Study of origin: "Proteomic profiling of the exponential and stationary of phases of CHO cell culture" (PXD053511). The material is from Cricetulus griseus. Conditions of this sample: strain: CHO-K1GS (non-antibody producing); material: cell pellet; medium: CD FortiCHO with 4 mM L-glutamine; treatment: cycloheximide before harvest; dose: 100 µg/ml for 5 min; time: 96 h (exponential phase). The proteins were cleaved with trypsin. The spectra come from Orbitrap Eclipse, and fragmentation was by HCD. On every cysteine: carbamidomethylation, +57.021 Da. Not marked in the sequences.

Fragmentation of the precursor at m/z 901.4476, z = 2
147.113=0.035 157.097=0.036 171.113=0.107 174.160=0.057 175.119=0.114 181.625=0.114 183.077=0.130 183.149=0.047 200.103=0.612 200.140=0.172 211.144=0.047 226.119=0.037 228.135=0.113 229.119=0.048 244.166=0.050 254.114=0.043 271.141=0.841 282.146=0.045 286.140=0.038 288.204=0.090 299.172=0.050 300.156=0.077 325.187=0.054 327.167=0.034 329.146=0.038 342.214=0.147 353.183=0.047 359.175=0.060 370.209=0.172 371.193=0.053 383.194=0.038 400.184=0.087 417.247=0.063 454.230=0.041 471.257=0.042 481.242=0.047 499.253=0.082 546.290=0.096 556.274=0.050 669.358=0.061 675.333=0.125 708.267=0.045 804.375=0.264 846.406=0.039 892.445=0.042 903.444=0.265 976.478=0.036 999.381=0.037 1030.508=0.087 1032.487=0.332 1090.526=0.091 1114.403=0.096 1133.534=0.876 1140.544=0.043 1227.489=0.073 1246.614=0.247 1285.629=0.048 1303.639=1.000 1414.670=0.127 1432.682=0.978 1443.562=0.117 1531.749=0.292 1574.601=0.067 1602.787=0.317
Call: AQAVEGLTEVEEEELR (99%)
PTMs: none
Calculated monoisotopic mass: 1800.8741 Da
Mass error: +3.6 ppm
Matched intensity: 81%
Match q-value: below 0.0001
Peak annotations: int(AV) (171.11), y1 (175.12), b2-NH3 (183.08), b2 (200.10), int(VE) (229.12), b3-NH3 (254.11), b3 (271.14), int(AVE-H2O) (282.15), int(VEG) (286.14), y2 (288.20), int(QAV) (299.17), int(AVE) (300.16), a4 (342.21), b4-NH3 (353.18), b4 (370.21), y3 (417.25), a5 (471.26), b5-H2O (481.24), b5 (499.25), y4 (546.29), b6 (556.27), b7 (669.36), y5 (675.33), y6 (804.38), precursor-H2O^2 (892.45), y7 (903.44), y8 (1032.49), y9 (1133.53), y10 (1246.61), y11-H2O (1285.63), y11 (1303.64), y12-H2O (1414.67), y12 (1432.68), y13 (1531.75), y14 (1602.79)